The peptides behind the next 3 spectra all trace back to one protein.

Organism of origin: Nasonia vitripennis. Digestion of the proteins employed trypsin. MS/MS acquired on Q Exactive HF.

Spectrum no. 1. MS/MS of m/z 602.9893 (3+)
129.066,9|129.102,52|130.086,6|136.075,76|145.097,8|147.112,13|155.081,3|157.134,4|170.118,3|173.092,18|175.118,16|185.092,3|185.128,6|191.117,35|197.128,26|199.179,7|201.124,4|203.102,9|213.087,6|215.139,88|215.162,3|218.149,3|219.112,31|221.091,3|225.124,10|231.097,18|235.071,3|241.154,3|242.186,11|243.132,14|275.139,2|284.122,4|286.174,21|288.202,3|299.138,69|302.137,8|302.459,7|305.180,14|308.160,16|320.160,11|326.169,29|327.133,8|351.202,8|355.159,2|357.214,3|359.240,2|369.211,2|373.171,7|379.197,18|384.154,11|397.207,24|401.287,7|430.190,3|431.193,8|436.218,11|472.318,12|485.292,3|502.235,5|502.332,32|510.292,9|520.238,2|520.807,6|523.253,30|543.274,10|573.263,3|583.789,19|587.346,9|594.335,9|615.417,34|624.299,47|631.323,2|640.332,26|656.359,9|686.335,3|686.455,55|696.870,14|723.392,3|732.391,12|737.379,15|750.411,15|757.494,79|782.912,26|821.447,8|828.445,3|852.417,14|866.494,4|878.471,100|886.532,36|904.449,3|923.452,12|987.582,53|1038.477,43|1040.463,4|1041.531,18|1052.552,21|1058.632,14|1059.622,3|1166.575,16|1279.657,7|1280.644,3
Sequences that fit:
- EITAILKDADLTSMSAK (99%)
Identified fragments:
129.102 → y1-H2O
130.086 → y1-NH3
147.112 → y1
201.124 → y2-NH3
215.139 → a2
218.149 → y2
225.124 → b2-H2O
243.132 → b2
286.174 → internal ITA
305.180 → y3
326.169 → b3-H2O
357.214 → internal LKD
397.207 → b4-H2O
430.190 → internal KDAD
436.218 → y4
510.292 → b5-H2O
523.253 → y5
583.789 → y11^2
624.299 → y6
631.323 → y12-H2O^2
640.332 → y12^2
696.870 → y13^2
723.392 → y14-H2O^2
732.391 → y14^2
737.379 → y7
782.912 → y15^2
852.417 → y8
866.494 → b8-H2O
923.452 → y9
1038.477 → y10
1052.552 → b10-H2O
1166.575 → y11
1279.657 → y12
Likely co-fragmented peptide: FATEAAITILR (2+), giving y1 175.118, b2 219.112, y2 288.202, b3 320.160, y3 401.287, y4 502.332, b5 520.238, y5 615.417, y6 686.455, y7 757.494, y8 886.532, y9 987.582

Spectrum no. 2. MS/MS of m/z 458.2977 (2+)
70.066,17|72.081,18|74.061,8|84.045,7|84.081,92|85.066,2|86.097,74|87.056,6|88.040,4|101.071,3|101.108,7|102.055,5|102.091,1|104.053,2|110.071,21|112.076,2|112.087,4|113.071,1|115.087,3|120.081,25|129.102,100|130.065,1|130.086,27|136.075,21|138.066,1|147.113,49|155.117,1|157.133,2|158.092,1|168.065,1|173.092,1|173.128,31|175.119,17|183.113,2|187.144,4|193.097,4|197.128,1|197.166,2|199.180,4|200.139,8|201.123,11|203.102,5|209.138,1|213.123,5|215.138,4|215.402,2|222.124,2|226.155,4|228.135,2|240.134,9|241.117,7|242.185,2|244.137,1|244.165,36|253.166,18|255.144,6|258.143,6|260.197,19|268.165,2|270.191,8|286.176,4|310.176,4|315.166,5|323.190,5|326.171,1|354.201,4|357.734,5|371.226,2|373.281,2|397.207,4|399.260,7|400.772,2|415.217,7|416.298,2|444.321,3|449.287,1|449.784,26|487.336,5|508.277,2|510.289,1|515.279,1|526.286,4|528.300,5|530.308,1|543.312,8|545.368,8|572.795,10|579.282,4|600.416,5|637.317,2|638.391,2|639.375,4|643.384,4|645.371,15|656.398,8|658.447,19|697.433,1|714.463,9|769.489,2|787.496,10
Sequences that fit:
- KEITAILK (99%)
Identified fragments:
74.061 → immonium T
84.045 → immonium E-H2O
84.081 → immonium K-NH3
86.097 → immonium L/I
101.108 → a1
102.055 → immonium E
129.102 → y1-H2O
130.086 → y1-NH3
147.113 → y1
240.134 → b2-H2O
241.117 → b2-NH3
242.185 → y2-H2O
258.143 → b2
260.197 → y2
268.165 → internal ITA-H2O
286.176 → internal ITA
354.201 → b3-NH3
371.226 → b3
373.281 → y3
399.260 → internal ITAI
415.217 → internal EITA
444.321 → y4
449.287 → parent-H2O^2
449.784 → parent-NH3^2
526.286 → b5-NH3
543.312 → b5
545.368 → y5
638.391 → b6-H2O
639.375 → b6-NH3
656.398 → b6
658.447 → y6
769.489 → b7
787.496 → y7

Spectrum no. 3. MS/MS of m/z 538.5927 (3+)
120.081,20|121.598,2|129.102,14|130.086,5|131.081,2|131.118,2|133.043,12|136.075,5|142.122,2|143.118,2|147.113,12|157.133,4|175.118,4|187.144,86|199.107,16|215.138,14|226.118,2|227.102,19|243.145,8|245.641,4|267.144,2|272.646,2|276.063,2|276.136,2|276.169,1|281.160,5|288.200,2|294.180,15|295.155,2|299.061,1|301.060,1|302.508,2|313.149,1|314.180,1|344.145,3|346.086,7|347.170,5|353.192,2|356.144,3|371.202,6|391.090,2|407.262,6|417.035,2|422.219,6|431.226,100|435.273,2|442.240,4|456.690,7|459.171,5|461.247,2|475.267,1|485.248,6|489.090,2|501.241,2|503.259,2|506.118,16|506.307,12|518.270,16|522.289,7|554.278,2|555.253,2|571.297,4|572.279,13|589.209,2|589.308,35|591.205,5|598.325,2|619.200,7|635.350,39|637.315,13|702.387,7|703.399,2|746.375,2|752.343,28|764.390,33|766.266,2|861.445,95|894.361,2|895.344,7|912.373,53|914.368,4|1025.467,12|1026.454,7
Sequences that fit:
- NKQFAIC(cam)DDDLFK (99%)
Identified fragments:
120.081 → immonium F
129.102 → y1-H2O
130.086 → y1-NH3
133.043 → immonium C(cam)
147.113 → y1
226.118 → b2-NH3
243.145 → b2
276.169 → y2-H2O
294.180 → y2
295.155 → b5^2
344.145 → internal DDL
346.086 → internal DDD
347.170 → internal QFA
353.192 → b3-H2O
371.202 → b3
391.090 → internal C(cam)DD
407.262 → y3
456.690 → y7^2
459.171 → internal DDDL
475.267 → internal KQFA
501.241 → b4-NH3
506.118 → internal C(cam)DDD
518.270 → b4
522.289 → y4
571.297 → b5-H2O
572.279 → b5-NH3
589.308 → b5
637.315 → y5
702.387 → b6
752.343 → y6
894.361 → y7-H2O
895.344 → y7-NH3
912.373 → y7
1025.467 → y8
Likely co-fragmented peptide: TIPEEAFLR (2+), giving y1 175.118, b2 215.138, y2 288.200, y3 435.273, y4 506.307, y5 635.350, y6 764.390, y7 861.445

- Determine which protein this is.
  Upstream activation factor subunit spp27 (A0A7M7GD48).

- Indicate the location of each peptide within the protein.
  KEITAILK (11-18), EITAILKDADLTSMSAK (12-28), NKQFAICDDDLFK (231-243).

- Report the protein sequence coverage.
  12% of the protein: 31 of 265 residues.